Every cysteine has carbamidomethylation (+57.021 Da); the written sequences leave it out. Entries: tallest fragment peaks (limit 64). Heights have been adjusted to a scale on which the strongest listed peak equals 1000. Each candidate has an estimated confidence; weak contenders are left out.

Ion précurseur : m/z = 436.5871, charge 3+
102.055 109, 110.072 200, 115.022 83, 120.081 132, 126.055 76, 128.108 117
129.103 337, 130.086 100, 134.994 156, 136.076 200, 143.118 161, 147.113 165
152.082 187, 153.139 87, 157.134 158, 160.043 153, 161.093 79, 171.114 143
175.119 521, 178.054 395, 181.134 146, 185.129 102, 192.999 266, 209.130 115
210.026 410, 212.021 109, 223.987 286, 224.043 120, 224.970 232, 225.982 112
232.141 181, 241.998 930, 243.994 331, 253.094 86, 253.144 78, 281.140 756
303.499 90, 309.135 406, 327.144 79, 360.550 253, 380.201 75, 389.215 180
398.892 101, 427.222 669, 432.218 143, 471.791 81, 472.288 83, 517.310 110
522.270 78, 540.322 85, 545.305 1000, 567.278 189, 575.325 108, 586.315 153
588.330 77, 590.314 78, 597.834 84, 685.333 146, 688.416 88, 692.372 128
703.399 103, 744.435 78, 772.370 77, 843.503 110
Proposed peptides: {"IDHVVNLKVDR": "90%"}
Modifications: none
Calculated monoisotopic mass: 1306.7357 Da
Mass error: +2.9 ppm
Cleavages seen: 8 of 10
Precursor neutral mass: 1306.739 Da
Order not shown by the fragments: N6-L7, V9-D10
Annotation: 110.072 imm H; 175.119 y1; 360.550 y9+++; 389.215 y3; 398.892 y10+++; 471.791 y8++; 472.288 y8++ isotope; 517.310 y4; 540.322 y9++; 597.834 y10++; 744.435 y6; 843.503 y7

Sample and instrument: Species sampled: Cohnella sp. Proteolysis: trypsin. Data were collected with HCD fragmentation on Q Exactive HF.